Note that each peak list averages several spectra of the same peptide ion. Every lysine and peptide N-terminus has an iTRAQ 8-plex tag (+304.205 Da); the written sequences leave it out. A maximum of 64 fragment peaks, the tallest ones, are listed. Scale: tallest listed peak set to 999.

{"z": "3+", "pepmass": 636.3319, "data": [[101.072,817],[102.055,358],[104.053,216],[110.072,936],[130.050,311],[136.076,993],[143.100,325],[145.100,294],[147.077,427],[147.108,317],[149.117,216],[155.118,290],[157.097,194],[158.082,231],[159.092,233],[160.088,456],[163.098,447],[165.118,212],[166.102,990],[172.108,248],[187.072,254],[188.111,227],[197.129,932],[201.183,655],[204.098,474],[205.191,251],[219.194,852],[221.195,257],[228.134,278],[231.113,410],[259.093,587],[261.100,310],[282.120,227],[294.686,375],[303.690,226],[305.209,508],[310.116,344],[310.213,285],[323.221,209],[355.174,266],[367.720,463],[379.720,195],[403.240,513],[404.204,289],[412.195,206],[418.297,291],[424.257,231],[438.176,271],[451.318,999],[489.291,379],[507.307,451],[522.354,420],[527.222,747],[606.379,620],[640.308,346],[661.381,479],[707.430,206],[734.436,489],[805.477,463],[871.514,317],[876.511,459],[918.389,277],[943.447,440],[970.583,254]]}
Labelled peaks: 355.174 = y3 | 412.195 = y4 | 527.222 = y5 | 640.308 = y6 | 918.389 = y8 | 507.307 = b2 | 606.379 = b3 | 734.436 = b4 | 805.477 = b5 | 876.511 = b6 | 310.116 = int(N(deam)GH) | 438.176 = int(N(deam)GHQ) | 101.072 = immonium Q | 110.072 = immonium H | 136.076 = immonium Y | 305.209 = tag ion
Putative peptide: TTVQAAIDYIN(deam)GHQA
Est. probability: 99%
Matched intensity: 31%
Bonds covered: 10 of 14
Protein: Acyl carrier protein (acpP, P0A6A8)
Order not fixed by the main ion series: T1-T2, D8-Y9, H13-A15

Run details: The origin of the sample is Escherichia coli. Ion dissociation was performed by HCD.